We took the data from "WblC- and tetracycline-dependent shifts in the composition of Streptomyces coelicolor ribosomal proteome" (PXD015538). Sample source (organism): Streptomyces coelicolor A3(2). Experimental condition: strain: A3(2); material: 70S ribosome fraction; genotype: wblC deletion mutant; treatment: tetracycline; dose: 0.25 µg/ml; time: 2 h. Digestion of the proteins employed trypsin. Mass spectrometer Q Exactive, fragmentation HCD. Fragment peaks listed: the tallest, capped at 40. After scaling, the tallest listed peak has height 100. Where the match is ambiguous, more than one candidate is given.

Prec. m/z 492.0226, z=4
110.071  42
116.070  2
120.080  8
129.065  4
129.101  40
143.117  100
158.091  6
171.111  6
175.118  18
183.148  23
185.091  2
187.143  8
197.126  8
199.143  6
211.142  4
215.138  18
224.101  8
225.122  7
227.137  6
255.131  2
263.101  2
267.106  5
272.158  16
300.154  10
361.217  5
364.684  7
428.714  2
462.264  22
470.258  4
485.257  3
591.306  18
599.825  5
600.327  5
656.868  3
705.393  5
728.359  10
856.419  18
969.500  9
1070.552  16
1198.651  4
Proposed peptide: [+57.0215]-IELGSPIKTLGAHETSVR
Probability: 0.90
Mods: carbamidomethylation on the N-terminus
Chemical formula: C85H145N25O28
Theoretical neutral mass: 1964.0691 Da
Error: -4.0 ppm
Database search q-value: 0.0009
Organism: Streptomyces coelicolor
Precursor neutral mass: 1964.061 Da
Order taken from the database: L3-G4, S5-I7, G11-A12, S16-V17
Fragment ions:
y1 +R 175.118
y3 +SV 361.217
y4 +T 462.264
y5 +E 591.306
y6 +H 728.359
y6²⁺ 364.684
y8 +GA 856.419
y8²⁺ 428.714
y9 +L 969.500
y9²⁺ 485.257
y10 +T 1070.552
y11 +K 1198.651
y11²⁺ 599.825
b1 +[+57.0215]-I 171.111
b2 +E 300.154
b4 +LG 470.258
y1-NH3 158.091
a1 143.117
a2 272.158
GA internal 129.065
PI-CO internal 183.148
SP internal 185.091
TL-CO internal 187.143
TL-H2O internal 197.126
PI internal 211.142
TL internal 215.138
HE internal 267.106
imm. H 110.071
y11²⁺+i 600.327